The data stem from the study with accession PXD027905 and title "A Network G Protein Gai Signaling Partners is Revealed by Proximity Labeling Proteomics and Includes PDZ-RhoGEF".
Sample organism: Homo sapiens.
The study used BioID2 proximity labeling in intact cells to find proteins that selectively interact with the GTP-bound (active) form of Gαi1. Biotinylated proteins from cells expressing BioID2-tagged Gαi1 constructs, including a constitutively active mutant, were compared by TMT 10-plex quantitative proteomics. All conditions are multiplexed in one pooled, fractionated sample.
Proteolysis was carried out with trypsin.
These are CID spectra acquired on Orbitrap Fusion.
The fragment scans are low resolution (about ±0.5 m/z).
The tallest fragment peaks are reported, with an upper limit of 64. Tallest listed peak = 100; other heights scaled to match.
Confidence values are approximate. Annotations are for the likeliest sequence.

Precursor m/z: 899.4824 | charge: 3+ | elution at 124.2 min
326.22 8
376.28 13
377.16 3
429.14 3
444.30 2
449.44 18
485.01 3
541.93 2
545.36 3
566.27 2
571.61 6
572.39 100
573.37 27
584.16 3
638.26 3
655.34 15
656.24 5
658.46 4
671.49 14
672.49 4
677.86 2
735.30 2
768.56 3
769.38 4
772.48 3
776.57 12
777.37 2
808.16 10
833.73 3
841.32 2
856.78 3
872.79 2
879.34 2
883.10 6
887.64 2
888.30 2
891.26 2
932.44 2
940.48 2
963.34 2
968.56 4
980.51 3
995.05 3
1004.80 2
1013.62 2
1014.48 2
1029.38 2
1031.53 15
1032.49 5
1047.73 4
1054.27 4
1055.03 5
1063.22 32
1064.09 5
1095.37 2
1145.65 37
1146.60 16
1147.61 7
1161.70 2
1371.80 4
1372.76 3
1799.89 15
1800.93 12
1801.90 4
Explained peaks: {"376.28": "y1", "572.39": "y3", "671.49": "y4", "449.44": "y6^2+", "968.56": "y7", "485.01": "y7^2+", "541.93": "y8^2+", "776.57": "y12^2+", "833.73": "y13^2+", "883.10": "y14^2+", "444.30": "b2", "545.36": "b3", "658.46": "b4", "772.48": "b5", "932.44": "b6", "1031.53": "b7", "1145.65": "b8", "1371.80": "b10", "808.16": "b12^2+", "1799.89": "b14", "1063.22": "b17^2+", "655.34": "y10-17^2+", "377.16": "y1 iso1", "573.37": "y3 iso1", "672.49": "y4 iso1", "1032.49": "b7 iso1", "1146.60": "b8 iso1", "1372.76": "b10 iso1", "1800.93": "b14 iso1"}
Suggested sequence: (+229.16)-TLTLNC(+57.02)VNPENENAPEVPVK(+229.16)
Conf.: 99%
Precursor error: -0.1 ppm; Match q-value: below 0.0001; From protein: Plexin-A1 (PLXNA1, Q9UIW2); Location: 1502-1521; Organism: Homo sapiens; Precursor neutral mass: 2695.425 Da